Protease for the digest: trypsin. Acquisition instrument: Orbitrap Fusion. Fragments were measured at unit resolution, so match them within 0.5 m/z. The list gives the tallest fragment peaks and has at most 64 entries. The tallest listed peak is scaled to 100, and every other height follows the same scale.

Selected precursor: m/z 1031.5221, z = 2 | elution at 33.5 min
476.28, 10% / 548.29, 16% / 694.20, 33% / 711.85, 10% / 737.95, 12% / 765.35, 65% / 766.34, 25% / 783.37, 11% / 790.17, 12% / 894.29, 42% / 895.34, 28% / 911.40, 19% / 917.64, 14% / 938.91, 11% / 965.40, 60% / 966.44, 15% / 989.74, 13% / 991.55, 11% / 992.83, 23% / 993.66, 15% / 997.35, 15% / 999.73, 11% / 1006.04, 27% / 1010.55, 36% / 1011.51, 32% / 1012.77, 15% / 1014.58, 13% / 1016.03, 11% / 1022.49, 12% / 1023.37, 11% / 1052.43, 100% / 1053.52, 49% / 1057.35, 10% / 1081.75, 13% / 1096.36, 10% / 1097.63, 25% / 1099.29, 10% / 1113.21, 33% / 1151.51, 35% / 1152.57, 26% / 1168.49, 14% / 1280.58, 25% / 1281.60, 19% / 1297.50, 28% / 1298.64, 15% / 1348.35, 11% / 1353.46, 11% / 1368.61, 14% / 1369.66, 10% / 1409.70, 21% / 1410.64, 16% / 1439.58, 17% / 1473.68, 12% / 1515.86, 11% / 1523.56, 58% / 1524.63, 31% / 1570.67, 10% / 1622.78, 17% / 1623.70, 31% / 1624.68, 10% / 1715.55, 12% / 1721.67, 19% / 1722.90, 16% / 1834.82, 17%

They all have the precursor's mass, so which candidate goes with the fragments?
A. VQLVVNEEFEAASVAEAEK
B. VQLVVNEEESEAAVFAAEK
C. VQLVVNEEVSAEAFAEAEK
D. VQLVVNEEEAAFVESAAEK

Final answer: C, VQLVVNEEVSAEAFAEAEK. Tally of matched b and y ions: 12 for A, 11 for B, 22 for C and 12 for D.

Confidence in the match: near certain
Labelled peaks: y4 476.28; y6 694.20; y7 765.35; y7 isotope 766.34; y8 894.29; y8 isotope 895.34; b8 911.40; y9 965.40; y9 isotope 966.44; b9 1010.55; precursor-H2O++ 1022.49; y10 1052.43; y10 isotope 1053.52; b10 1097.63; y11 1151.51; y11 isotope 1152.57; b11 1168.49; y12 1280.58; y12 isotope 1281.60; b12 1297.50; b12 isotope 1298.64; b13 1368.61; b13 isotope 1369.66; y13 1409.70; y13 isotope 1410.64; b14 1515.86; y14 1523.56; y14 isotope 1524.63; y15 1622.78; y16 1721.67; y17 1834.82